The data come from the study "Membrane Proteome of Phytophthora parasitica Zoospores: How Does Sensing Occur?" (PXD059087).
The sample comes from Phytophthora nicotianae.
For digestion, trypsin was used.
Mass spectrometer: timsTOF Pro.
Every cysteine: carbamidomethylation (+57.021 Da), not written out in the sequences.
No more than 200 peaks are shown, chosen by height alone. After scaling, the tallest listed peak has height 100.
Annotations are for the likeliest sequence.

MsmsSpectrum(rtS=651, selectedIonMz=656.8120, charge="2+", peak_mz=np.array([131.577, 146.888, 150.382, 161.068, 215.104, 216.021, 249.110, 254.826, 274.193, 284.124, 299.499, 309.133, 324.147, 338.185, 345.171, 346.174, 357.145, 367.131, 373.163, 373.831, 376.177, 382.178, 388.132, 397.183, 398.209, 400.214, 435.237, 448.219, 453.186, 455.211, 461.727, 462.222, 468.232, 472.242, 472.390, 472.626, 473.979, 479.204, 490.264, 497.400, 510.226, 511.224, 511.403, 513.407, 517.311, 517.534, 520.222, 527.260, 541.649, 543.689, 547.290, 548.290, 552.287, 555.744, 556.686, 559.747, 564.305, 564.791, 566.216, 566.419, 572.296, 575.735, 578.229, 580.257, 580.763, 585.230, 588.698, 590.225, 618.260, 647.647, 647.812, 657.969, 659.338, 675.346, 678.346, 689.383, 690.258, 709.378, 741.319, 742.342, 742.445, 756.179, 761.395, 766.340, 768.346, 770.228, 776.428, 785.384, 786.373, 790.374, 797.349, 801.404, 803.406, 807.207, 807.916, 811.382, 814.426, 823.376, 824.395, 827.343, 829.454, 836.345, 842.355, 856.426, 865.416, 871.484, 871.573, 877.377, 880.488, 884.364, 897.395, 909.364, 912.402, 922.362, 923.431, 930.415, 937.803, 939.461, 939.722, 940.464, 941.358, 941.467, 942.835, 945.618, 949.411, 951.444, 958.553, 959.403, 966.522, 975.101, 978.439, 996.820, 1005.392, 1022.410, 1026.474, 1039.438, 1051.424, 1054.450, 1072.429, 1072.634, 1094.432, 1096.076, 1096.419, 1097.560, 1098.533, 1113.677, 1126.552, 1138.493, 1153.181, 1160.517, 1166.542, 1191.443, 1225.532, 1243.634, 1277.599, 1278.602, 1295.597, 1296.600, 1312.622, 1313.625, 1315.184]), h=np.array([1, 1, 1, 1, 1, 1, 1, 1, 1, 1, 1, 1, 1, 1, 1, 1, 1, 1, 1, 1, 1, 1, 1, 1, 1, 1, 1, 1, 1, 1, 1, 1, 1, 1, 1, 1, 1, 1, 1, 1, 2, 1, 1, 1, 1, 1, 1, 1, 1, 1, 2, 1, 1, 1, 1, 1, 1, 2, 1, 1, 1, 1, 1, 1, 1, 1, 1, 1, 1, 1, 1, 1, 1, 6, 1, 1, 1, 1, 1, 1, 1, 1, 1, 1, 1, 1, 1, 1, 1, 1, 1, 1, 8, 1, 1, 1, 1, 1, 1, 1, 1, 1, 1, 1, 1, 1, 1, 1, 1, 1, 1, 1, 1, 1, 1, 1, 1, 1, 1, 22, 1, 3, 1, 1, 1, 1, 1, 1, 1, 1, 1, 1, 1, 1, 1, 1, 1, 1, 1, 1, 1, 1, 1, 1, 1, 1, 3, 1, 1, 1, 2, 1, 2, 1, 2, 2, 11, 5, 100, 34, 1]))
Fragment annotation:
274.193,y2
345.171,a2
346.174,a2 13C
373.163,b2
461.727,y8-H2O(2+)
462.222,y8-NH3(2+)
490.264,y4
510.226,b3
520.222,b8(2+)
547.290,y5
548.290,y5 13C
647.812,precursor-H2O(2+)
675.346,y6
766.340,b5
785.384,y7-H2O
786.373,y7-NH3
803.406,y7
823.376,b6
923.431,y8-NH3
940.464,y8
941.467,y8 13C
1022.410,b8-NH3
1039.438,b8
1126.552,y9
1138.493,b9
1312.622,precursor
1313.625,precursor 13C
Peptide: WWHQQGSEVR (99%)
Calculated mass: 1311.6109 Da; Bond coverage: 8 of 9; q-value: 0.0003; Measured neutral mass: 1311.609 Da; Residues whose order the peaks leave open: S7-E8